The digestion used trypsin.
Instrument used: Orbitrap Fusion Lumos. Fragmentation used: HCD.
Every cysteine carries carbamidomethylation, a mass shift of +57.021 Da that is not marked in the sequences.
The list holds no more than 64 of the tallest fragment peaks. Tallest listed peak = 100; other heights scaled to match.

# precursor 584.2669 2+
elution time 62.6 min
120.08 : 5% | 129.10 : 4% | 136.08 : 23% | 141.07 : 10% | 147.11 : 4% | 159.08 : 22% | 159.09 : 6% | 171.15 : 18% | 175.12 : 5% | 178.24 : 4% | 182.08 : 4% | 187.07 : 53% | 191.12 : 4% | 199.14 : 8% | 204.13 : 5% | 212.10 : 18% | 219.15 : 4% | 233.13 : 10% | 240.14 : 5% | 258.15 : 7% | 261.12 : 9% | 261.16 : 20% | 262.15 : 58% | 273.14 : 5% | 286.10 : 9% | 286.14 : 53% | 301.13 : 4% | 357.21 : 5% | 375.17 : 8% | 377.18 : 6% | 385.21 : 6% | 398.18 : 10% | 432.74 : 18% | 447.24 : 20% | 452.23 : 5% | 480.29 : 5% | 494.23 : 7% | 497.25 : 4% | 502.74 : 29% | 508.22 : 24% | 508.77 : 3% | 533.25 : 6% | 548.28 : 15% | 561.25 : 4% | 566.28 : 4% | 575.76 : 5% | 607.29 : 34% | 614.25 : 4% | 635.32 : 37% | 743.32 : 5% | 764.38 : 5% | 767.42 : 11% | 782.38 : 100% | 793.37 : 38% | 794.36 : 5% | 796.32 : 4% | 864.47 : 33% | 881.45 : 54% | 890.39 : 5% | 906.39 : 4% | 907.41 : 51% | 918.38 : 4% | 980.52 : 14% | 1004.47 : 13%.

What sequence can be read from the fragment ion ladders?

The precursor's neutral mass is 1166.519 Da, given m/z 584.2669 and charge 2+.

From the C-terminus, the y series, with water plus one proton (19.018) as its origin:
y1 175.12: +156.10 = R
y2 262.15: +87.03 = S
y3 377.18: +115.03 = D
y4 508.22: +131.04 = M
y5 607.29: +99.07 = V
y6 793.37: +186.08 = W
y7 907.41: +114.04 = N
y8 1004.47: +97.06 = P
Last y ion to MH+: 163.06 = Y

b series, reading in from the N-terminus, initial value a proton (1.007):
b2 261.12: +260.11 = a gap that may be L/I + M(+15.99), or P + Y (this step gives no order)
b3 375.17: +114.05 = N
b4 561.25: +186.08 = W
b(n) 906.39: +345.14 = a gap that this step does not resolve
How far from the last b ion to MH+ minus water? 243.13 = a gap that may be D + K, or R + S (this step gives no order)

Peptide match YPNWVMDSR; calc. mass 1166.518 Da.

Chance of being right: 99%
Explained peaks: {"175.12": "y1", "262.15": "y2", "377.18": "y3", "508.22": "y4", "607.29": "y5", "793.37": "y6", "907.41": "y7", "1004.47": "y8", "502.74": "y8(2+)", "261.12": "b2", "375.17": "b3", "561.25": "b4", "906.39": "b7", "890.39": "y7-NH3", "494.23": "y8-NH3(2+)", "233.13": "a2", "533.25": "a4", "575.76": "precursor-NH3(2+)", "398.18": "internal PNW", "497.25": "internal PNWV", "743.32": "internal PNWVMD", "136.08": "imm(Y)", "159.09": "imm(W)"}
Probable co-eluting peptide: GEVVFSTWGGK [z=2] - y1 147.11, b2 187.07, y2 204.13, y3 261.16, b3 286.14, b4 385.21, y4 447.24, y5 548.28, y6 635.32, y7 782.38, y8 881.45, y9 980.52